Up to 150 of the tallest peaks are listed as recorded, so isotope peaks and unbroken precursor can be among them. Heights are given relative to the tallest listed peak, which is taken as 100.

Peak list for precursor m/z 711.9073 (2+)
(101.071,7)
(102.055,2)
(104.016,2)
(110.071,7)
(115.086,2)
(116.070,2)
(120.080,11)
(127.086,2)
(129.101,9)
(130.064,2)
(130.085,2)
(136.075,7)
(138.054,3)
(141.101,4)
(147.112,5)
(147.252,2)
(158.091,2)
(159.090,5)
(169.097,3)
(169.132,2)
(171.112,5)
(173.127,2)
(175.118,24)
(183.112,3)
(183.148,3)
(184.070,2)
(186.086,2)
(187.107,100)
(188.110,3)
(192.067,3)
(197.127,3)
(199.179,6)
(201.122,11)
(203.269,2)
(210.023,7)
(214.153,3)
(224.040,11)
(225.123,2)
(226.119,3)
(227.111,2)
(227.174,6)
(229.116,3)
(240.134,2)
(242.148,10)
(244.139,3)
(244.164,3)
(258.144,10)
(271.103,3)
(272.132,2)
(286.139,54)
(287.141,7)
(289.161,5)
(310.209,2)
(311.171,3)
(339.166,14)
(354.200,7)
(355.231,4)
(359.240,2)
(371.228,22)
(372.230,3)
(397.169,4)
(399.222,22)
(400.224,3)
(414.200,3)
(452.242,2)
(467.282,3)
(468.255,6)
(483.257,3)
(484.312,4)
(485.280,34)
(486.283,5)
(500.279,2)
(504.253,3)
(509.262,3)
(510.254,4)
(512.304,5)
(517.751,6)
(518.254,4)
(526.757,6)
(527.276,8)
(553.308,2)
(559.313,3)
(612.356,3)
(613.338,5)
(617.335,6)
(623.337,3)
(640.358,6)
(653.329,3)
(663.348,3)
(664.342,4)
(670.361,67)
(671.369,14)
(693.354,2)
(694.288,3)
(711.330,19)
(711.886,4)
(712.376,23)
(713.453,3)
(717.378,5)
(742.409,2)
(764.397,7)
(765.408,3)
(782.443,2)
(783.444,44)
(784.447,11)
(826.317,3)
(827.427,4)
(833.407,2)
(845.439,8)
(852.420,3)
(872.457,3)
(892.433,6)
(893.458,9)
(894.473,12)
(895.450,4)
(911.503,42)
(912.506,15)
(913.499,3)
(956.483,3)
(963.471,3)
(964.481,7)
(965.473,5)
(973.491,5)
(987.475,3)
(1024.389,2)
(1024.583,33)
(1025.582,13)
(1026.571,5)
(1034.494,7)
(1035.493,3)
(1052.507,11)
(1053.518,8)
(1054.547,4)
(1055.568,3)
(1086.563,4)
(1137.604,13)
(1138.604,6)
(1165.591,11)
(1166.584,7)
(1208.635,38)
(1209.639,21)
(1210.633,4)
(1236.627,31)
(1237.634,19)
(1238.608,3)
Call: IGDILQIGQPVNR - 99%
Modified residues: none; Formula: C62H107N19O19; Calculated mass: 1421.7991 Da; Share of listed intensity explained: 41%; Order not fixed by the main ion series: I1-G2, P10-V11
Assignments: 175.118 y1, 289.161 y2, 485.280 y4, 613.338 y5, 670.361 y6, 783.444 y7, 911.503 y8, 1024.583 y9, 171.112 b2, 286.139 b3, 399.222 b4, 512.304 b5, 640.358 b6, 158.091 y1-NH3, 272.132 y2-NH3, 468.255 y4-NH3, 653.329 y6-NH3, 894.473 y8-NH3, 623.337 b6-NH3, 258.144 a3, 371.228 a4, 484.312 a5, 311.171 int. PVN, 355.231 int. ILQ, 101.071 Imm-Q, 287.141 b3 isotope, 372.230 a4 isotope, 400.224 b4 isotope, 486.283 y4 isotope, 671.369 y6 isotope, 784.447 y7 isotope, 912.506 y8 isotope, 1025.582 y9 isotope

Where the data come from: Protein cleavage by trypsin. The mass spectrometer was Q Exactive HF.